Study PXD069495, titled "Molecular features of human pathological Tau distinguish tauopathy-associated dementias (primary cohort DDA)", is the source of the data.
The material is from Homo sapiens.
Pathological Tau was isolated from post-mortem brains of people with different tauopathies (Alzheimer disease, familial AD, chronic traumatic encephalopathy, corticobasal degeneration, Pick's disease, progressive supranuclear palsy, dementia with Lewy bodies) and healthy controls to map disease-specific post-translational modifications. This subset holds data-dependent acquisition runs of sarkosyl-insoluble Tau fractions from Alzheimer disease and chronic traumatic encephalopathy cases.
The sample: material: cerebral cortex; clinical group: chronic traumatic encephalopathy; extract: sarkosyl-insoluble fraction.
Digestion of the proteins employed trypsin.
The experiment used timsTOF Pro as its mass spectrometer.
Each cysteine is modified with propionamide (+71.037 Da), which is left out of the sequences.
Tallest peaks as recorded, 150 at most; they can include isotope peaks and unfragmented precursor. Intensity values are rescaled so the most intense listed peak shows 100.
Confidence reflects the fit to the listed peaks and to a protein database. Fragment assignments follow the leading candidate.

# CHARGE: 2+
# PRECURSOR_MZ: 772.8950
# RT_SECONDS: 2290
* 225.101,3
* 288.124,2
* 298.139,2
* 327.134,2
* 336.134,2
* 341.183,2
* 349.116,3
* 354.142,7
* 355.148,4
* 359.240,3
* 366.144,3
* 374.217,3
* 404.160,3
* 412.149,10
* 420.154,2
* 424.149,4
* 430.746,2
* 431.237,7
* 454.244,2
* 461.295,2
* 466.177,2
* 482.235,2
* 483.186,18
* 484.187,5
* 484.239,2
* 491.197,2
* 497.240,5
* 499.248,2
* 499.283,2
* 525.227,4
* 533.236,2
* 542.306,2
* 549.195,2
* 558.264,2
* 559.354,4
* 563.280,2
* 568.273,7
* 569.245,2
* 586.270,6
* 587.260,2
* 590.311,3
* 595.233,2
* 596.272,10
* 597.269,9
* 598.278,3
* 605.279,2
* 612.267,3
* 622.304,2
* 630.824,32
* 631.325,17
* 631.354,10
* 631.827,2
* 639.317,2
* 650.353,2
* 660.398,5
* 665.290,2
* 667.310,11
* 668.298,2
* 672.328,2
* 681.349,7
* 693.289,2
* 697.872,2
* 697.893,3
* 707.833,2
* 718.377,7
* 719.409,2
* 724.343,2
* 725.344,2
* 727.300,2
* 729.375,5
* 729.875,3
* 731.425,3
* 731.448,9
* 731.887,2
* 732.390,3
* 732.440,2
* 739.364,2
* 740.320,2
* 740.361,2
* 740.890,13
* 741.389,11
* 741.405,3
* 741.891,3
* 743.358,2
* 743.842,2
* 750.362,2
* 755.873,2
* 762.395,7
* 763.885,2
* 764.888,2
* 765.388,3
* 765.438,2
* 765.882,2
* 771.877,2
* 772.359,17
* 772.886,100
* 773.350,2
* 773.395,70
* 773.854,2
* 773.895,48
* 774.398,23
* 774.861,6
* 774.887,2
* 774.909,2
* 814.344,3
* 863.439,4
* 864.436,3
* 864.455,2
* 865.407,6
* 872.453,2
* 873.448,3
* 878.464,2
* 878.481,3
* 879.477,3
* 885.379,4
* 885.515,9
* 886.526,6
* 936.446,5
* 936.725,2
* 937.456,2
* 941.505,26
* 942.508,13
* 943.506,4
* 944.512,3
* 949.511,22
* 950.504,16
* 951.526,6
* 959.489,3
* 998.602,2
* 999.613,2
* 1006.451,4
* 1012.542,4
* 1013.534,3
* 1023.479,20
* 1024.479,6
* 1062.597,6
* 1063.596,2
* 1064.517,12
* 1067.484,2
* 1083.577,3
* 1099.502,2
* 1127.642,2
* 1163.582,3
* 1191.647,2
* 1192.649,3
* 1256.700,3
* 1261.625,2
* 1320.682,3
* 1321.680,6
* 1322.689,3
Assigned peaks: 359.240 -> y3, 559.354 -> y5, 660.398 -> y6, 731.448 -> y7, 878.481 -> y8, 949.511 -> y9, 1062.597 -> y10, 1191.647 -> y11, 1320.682 -> y12, 729.375 -> y13^2, 225.101 -> b2, 354.142 -> b3, 483.186 -> b4, 596.272 -> b5, 667.310 -> b6, 814.344 -> b7, 885.379 -> b8, 430.746 -> y8-H2O^2, 431.237 -> y8-NH3^2, 885.515 -> y9-CH4SO, 998.602 -> y10-CH4SO, 1127.642 -> y11-CH4SO, 336.134 -> b3-H2O, 1067.484 -> b10-H2O, 568.273 -> a5, 740.890 -> parent-CH4SO^2, 763.885 -> parent-H2O^2, 355.148 -> b3 13C, 484.187 -> b4 13C, 729.875 -> y13^2 13C, 741.389 -> parent-CH4SO^2 13C, 741.891 -> parent-CH4SO^2 13C2, 879.477 -> y8 13C, 886.526 -> y9-CH4SO 13C, 1063.596 -> y10 13C, 1192.649 -> y11 13C
Leading candidate: SHEEIAM[Oxidation]ATVTALR (prob. 0.99)
Modified residues: oxidation on M7 | Chemical formula: C64H109N19O23S | Explained intensity: 23% | Cleavages seen: 10 of 13 | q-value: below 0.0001 | Protein match: Fructose-bisphosphate aldolase A (ALDOA, P04075) | Location: 245-258 | Observed mass: 1543.775 Da | Stretches of unproven order: V10-T11, A12-R14